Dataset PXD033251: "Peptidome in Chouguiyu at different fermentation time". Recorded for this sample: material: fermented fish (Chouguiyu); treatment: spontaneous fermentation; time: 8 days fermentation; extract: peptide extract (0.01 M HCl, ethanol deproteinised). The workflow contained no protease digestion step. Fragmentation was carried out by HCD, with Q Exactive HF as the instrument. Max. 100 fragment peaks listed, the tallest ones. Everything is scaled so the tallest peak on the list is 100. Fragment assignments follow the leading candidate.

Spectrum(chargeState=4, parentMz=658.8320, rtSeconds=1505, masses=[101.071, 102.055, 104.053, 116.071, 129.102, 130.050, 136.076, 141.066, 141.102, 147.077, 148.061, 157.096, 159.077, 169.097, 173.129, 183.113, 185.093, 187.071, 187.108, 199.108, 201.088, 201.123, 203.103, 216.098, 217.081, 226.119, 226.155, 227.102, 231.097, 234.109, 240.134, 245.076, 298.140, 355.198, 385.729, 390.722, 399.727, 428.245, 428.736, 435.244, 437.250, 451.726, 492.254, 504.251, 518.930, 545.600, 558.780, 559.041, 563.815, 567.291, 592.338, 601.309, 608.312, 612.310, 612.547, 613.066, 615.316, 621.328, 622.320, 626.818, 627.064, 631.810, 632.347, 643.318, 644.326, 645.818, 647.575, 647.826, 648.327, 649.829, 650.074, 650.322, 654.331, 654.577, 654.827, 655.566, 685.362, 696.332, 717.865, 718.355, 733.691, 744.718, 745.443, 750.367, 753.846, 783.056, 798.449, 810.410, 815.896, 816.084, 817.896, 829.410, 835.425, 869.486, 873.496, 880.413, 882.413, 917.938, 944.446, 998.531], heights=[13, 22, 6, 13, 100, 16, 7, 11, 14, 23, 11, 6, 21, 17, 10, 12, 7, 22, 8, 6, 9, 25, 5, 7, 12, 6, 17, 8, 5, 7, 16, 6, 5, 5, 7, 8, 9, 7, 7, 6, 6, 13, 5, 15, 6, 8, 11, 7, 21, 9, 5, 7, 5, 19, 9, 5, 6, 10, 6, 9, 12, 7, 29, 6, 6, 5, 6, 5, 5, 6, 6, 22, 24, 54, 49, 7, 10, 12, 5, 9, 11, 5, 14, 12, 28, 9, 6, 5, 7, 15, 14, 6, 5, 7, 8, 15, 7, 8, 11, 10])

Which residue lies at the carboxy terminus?
Glutamine, Q.

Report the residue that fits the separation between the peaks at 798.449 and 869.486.
The interval measures 71.037 and matches alanine (A), residue mass 71.037.

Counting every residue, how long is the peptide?
Its length is 22 residues.

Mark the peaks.
- 147.077: y1 +Q
- 234.109: y2 +S
- 504.251: y4 +RN
- 632.347: y5 +K
- 745.443: y6 +I
- 873.496: y7 +Q
- 437.250: y7^2
- 567.291: y9^2 +ME
- 631.810: y10^2 +E
- 696.332: y11^2 +E
- 753.846: y12^2 +D
- 817.896: y13^2 +K
- 545.600: y13^3
- 882.413: y14^2 +E
- 917.938: y15^2 +A
- 744.718: y18^3 +RKL
- 783.056: y19^3 +D
- 816.084: y20^3 +V
- 187.071: b2 +GE
- 685.362: b6
- 798.449: b7 +L
- 399.727: b7^2
- 869.486: b8 +A
- 435.244: b8^2
- 998.531: b9 +E
- 563.815: b10^2 +K
- 621.328: b11^2 +D
- 750.367: b13^2 +EE
- 815.896: b14^2 +M
- 880.413: b15^2 +E
- 944.446: b16^2 +Q
- 829.410: b21^3
- 130.050: y1-17
- 216.098: y2-18
- 217.081: y2-17
- 615.316: y5-17
- 428.245: y7-18^2
- 428.736: y7-17^2
- 558.780: y9-17^2
- 390.722: b7-18^2
- 159.077: a2
- 654.331: precursor-18^4
- 654.577: precursor-17^4
- 201.088: int. AE
- 245.076: int. DE
- 101.071: Q immonium
- 102.055: E immonium
- 104.053: M immonium
- 654.827: precursor-17^4 13C

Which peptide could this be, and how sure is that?
#1 GEVDRKLAEKDEEMEQIKRNSQ	0.99